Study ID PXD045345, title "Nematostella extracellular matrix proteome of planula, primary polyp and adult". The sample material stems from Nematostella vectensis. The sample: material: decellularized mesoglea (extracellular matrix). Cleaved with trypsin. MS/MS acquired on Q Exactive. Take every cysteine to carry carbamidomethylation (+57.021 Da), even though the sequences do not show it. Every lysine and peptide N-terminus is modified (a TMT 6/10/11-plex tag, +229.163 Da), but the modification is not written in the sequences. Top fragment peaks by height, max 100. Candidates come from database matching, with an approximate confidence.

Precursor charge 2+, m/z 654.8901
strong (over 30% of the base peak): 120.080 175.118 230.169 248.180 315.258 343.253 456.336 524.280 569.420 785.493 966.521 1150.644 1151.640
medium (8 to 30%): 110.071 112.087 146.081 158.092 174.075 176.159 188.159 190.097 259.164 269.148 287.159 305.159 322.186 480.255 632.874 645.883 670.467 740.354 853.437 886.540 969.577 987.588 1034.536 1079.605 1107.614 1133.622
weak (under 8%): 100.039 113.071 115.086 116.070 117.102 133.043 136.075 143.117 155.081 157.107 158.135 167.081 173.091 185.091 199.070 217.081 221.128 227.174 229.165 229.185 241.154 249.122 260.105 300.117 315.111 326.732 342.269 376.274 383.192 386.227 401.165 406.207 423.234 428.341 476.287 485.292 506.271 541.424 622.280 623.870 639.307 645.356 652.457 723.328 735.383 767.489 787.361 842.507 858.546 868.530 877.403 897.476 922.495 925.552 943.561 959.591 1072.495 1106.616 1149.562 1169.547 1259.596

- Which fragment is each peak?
  y1 = 175.118, y2 = 322.186, y3 = 423.234, y4 = 524.280, y5 = 639.307, y6 = 740.354, y7 = 853.437, y8 = 966.521, b1 = 343.253, b2 = 456.336, b3 = 569.420, b4 = 670.467, b5 = 785.493, b6 = 886.540, b7 = 987.588, y1-H2O = 157.107, y1-NH3 = 158.092, y2-NH3 = 305.159, y3-NH3 = 406.207, y4-H2O = 506.271, y5-NH3 = 622.280, y6-NH3 = 723.328, b4-H2O = 652.457, b5-H2O = 767.489, b6-H2O = 868.530, b7-H2O = 969.577, a1 = 315.258, a2 = 428.341, a3 = 541.424, a6 = 858.546, a7 = 959.591, precursor-H2O++ = 645.883, int. TD-H2O = 199.070, int. TD = 217.081, int. TF-CO = 221.128, int. LI = 227.174, int. TF = 249.122, immonium R-NH3 = 112.087, immonium F = 120.080, whole tag = 230.169

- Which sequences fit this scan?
  LLITDTTFR
Confidence: firm
Other possibilities: none

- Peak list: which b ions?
  b1, b2, b3, b4, b5, b6 and b7.